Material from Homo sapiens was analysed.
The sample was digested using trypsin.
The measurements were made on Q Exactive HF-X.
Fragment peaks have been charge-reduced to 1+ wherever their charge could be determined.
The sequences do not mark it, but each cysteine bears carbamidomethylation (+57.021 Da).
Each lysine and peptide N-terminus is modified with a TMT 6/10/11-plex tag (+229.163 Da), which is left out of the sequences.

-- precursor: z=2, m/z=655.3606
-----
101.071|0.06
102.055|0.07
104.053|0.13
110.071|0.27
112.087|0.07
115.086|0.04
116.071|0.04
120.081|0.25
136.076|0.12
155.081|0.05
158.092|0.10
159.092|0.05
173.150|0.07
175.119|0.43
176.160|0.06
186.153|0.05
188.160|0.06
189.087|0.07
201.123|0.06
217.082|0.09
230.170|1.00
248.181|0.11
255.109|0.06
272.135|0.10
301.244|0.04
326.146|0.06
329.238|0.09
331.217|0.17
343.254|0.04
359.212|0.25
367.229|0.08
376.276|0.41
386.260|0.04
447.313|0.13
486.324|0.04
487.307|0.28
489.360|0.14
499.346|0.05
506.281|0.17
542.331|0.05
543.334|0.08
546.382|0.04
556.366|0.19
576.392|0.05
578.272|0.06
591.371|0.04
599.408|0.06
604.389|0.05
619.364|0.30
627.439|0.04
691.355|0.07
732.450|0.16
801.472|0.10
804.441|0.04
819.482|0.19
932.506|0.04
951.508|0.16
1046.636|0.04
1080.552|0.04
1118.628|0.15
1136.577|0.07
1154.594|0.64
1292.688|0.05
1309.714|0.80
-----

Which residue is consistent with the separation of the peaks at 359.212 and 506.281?
A residue mass of 147.068, that of phenylalanine (F), matches the observed gap of 147.069.

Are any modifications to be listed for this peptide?
Negative.

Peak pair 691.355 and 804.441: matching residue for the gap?
The gap comes to 113.086. The residue that fits is leucine or isoleucine (L/I), residue mass 113.084.

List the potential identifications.
EFLLSMANR
Chance of being right: 0.99

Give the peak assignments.
| m/z | ion |
|---|---|
| 175.119 | y1 |
| 578.272 | y5 |
| 691.355 | y6 |
| 804.441 | y7 |
| 951.508 | y8 |
| 359.212 | b1 |
| 506.281 | b2 |
| 619.364 | b3 |
| 732.450 | b4 |
| 819.482 | b5 |
| 158.092 | y1-NH3 |
| 272.135 | y2-NH3 |
| 801.472 | b5-H2O |
| 932.506 | b6-H2O |
| 331.217 | a1 |
| 591.371 | a3 |
| 1309.714 | parent |
| 102.055 | Imm-E |
| 104.053 | Imm-M |
| 112.087 | Imm-R-NH3 |
| 120.081 | Imm-F |
| 230.170 | cleaved tag |